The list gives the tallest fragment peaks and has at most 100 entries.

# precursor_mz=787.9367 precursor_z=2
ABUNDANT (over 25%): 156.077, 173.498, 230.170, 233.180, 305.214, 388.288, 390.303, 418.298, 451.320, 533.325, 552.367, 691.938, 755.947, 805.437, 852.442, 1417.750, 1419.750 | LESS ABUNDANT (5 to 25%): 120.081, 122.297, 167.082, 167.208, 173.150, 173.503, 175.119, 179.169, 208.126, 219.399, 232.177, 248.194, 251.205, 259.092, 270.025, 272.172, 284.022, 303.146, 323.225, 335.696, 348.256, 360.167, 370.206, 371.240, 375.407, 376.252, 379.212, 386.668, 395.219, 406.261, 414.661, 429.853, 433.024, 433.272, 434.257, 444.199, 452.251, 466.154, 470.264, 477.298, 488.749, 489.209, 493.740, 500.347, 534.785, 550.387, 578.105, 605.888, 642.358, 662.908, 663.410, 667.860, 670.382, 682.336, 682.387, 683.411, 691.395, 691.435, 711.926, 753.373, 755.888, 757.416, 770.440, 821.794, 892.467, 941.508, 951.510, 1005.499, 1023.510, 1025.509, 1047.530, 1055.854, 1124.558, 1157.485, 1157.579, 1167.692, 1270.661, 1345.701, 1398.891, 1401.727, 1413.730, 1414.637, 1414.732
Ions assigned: 451.320 -> y1 +K[+304.2071] | 552.367 -> y2 +T | 683.411 -> y3 +M | 770.440 -> y4 +S | 941.508 -> y6 +GN | 1157.579 -> y8 +DT | 418.298 -> b1 +[+304.2071]-L | 533.325 -> b2 +D | 691.395 -> b4 +TG | 805.437 -> b5 +N | 892.467 -> b6 +S | 1023.510 -> b7 +M | 1124.558 -> b8 +T | 1005.499 -> b7-H2O | 390.303 -> a1 | 305.214 -> cleaved tag
Peptide call: [+304.2071]-LDTGNSMTK[+304.2071] (almost certain)
Molecular formula: C54[13C]14H117N13[15N]4O22S
Calculated mass: 1573.8631 Da
Precursor mass error: -2.7 ppm
Matched intensity: 28%
Bond coverage: 8 of 8
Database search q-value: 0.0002
From protein: Centrosomal protein of 41 kDa (Cep41, A6IEH4)
Residues: 30-38
Precursor neutral mass: 1573.859 Da
Order taken from the database: none

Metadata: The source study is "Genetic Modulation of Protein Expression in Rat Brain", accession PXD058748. Taxon: Rattus norvegicus. Conditions of this sample: material: whole brain. Protein digestion was performed with trypsin. Spectra were acquired by HCD fragmentation; the instrument was Orbitrap Fusion.